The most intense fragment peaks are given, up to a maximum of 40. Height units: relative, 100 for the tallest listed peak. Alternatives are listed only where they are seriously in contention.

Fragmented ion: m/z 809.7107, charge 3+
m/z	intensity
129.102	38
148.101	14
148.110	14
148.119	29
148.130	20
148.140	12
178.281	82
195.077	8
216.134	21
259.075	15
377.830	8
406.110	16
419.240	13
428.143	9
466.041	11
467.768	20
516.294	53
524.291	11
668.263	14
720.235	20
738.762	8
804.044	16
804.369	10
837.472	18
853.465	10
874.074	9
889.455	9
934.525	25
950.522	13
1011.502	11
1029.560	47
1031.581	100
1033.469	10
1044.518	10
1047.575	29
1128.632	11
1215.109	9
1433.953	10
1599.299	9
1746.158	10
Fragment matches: 837.472 (y7); 419.240 (y7 2+); 934.525 (y8 +P); 467.768 (y8 2+); 1031.581 (y9 +P); 516.294 (y9 2+); 129.102 (y1-H2O); 259.075 (b2-NH3); 406.110 (b3-NH3); 720.235 (b6-NH3); 804.044 (p-NH3 3+)
Putative peptide: QM(+15.99)M(+15.99)ENAEWESKPPPPGWRPK
Est. probability: 60%

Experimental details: Sample source (organism): Homo sapiens. Recombinant Rab5a(Q79L, S84BrCO6K)-GTP incubated with VPS34 or complex II; crosslinked product excised from SDS-PAGE gel (~126 kDa), in-gel digested; LC-MS/MS on Orbitrap Fusion Lumos for crosslink identification. Digestion enzyme: trypsin. The mass spectrometer used for acquisition was Orbitrap Fusion Lumos.